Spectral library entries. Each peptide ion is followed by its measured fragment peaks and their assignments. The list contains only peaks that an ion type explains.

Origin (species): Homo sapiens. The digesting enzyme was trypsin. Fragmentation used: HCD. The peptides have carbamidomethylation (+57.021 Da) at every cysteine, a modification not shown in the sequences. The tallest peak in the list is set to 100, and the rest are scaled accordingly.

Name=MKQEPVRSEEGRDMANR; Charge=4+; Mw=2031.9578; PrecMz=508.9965
MZ;Relative %;label
814.874;5;y14-NH3++
758.861;4;y13++
750.357;25;y13-NH3++
701.830;5;y12-NH3++
698.345;7;int. PVRSEE
652.794;4;y11-NH3++ 13C
652.298;4;y11-NH3++
634.646;53;y16+++
606.264;13;y5
591.948;100;y15+++
588.259;4;y5-H2O
582.757;10;y10++
549.263;19;y14+++
539.240;3;y9++
506.248;30;y13+++
491.239;25;y4
476.235;3;y16++++
474.720;19;y8++
410.198;52;y7++
388.201;10;b3
360.200;8;y3
289.161;4;y2
272.135;6;y2-NH3
260.143;15;b2
258.108;7;int. QE
243.116;7;b2-NH3
240.097;5;int. QE-H2O
230.113;8;int. QE-CO
175.119;29;y1
158.093;5;y1-NH3
END
ID confidence: confident, 99%

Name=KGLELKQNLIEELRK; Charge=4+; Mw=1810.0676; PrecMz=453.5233
MZ;Relative %;label
787.463;19;y6
756.934;3;y12++
748.422;2;y12-NH3++
674.380;100;y5
657.360;8;y5-NH3
656.369;14;y5-H2O
635.873;5;y10++
571.823;3;y9++
563.318;9;y9-NH3++
561.662;7;y14+++
545.339;26;y4
541.331;19;b5
527.326;2;y4-H2O
524.306;9;b5-NH3
512.810;15;b9++
504.299;16;b9-NH3++
503.803;3;b9-H2O++
484.283;9;int. LKQN
456.268;19;b8++
449.518;18;p-NH3++++ 13C
449.267;14;p-NH3++++
447.755;28;b8-NH3++
428.247;10;b4
416.296;22;y3
411.220;10;b4-NH3
410.236;3;b4-H2O
399.243;2;b7++
356.190;2;int. QNL
337.694;7;y5++
328.688;12;y5-H2O++
303.212;3;y2
300.154;2;int. GLE
299.208;6;b3
264.168;9;y4-H2O++
243.131;3;int. LE
228.134;5;int. NL
200.139;7;y3-NH3++
186.123;3;b2
171.112;2;int. GL
169.096;3;b2-NH3
143.117;10;int. GL-CO
129.102;39;y1-H2O
102.055;19;E immonium
101.071;6;Q immonium
END
ID confidence: confident, 99%

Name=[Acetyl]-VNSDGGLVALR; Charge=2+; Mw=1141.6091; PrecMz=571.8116
MZ;Relative %;label
1001.535;41;y10
984.506;11;y10-NH3
887.489;100;y9
869.491;5;y9-H2O
800.460;41;y8
685.431;70;y7
628.409;15;y6
562.802;2;p-H2O++
555.199;5;b6-NH3
458.306;24;y4
441.160;4;b4-NH3
359.239;20;y3
343.161;5;b3
325.148;3;b3-H2O
288.203;5;y2
256.128;25;b2
239.102;5;b2-NH3
238.117;10;b2-H2O
230.074;2;int. DGG
213.160;4;int. LV
175.118;11;y1
114.091;70;a1
END
ID confidence: confident, 99%

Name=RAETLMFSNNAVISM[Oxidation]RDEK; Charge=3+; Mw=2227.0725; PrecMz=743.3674
MZ;Relative %;label
1335.654;12;b12 13C
1334.655;10;b12
1235.581;26;b11
1218.553;4;b11-NH3
1207.583;6;a11
1164.553;13;b10
1147.523;3;b10-NH3
1064.534;13;y9
1050.501;39;b9
1041.991;10;b18++ 13C
1041.491;7;b18++
1033.484;3;b9-NH3
1000.542;12;y9-CH4SO
993.503;42;y8
977.471;58;b17++ 13C
976.969;44;b17++
936.463;39;b8
929.505;33;y8-CH4SO
919.460;4;b16++
918.444;11;b8-H2O
894.434;72;y7
876.424;9;y7-H2O
849.426;49;b7
830.439;56;y7-CH4SO
821.432;8;a7
781.350;45;y6
763.338;4;y6-H2O
737.691;33;p-NH3+++
737.357;10;p-H2O+++
722.366;71;p-CH4SO+++ 13C
722.031;43;p-CH4SO+++
717.352;36;y6-CH4SO
702.360;100;b6
694.328;6;y5
690.334;9;y12++
674.367;4;a6
667.820;3;b12++
618.297;84;b11++
609.786;15;b11-NH3++
582.778;53;b10++
574.266;12;b10-NH3++
571.321;42;b5
543.327;3;a5
532.773;4;y9++
516.752;4;b9-H2O++
497.256;12;y8++
463.192;3;int. FSNN
458.235;9;b4
447.722;11;y7++
425.218;4;b7++
415.724;3;y7-CH4SO++
391.180;9;y3
387.163;3;int. SNNA
357.187;4;b3
316.125;9;int. SNN
300.130;3;int. NNA
276.156;38;y2
258.145;34;y2-H2O
229.093;9;int. NN
202.083;4;int. SN
147.113;16;y1
130.086;9;y1-NH3
129.102;16;y1-H2O
120.081;33;F immonium
END
ID confidence: confident, 99%